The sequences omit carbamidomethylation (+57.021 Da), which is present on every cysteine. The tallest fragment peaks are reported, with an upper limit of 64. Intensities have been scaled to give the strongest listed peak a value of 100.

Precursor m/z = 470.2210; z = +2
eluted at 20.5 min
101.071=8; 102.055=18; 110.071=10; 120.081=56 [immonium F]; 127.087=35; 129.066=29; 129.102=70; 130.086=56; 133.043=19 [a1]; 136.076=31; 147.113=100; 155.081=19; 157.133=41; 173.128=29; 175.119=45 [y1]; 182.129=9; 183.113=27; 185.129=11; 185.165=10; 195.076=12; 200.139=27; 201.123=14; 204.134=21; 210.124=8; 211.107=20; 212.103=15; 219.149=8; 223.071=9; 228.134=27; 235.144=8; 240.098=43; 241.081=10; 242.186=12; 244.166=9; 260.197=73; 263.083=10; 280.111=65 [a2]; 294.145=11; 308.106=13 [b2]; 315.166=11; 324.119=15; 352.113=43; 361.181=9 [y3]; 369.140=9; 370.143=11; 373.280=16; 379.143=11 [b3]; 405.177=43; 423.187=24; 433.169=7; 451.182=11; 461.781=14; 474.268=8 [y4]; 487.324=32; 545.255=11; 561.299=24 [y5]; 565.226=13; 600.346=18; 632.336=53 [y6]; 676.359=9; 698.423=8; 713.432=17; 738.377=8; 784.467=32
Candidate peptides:
1. CFASLADR, probability 99%
Elemental formula: C39H62N12O13S; Calculated mass: 938.4280 Da; Precursor mass error: -0.6 ppm; Share of listed intensity explained: 20%; Backbone bonds with an ion: 5 of 7; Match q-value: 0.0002

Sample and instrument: Taxonomy: Homo sapiens. Recorded for this sample: strain: HEK293T; material: cell lysate; extract: anti-FLAG immunoprecipitate, 3×FLAG peptide eluate; time: 48 h after transfection. The protease used was trypsin. Fragmentation by HCD; spectra measured on Q Exactive HF.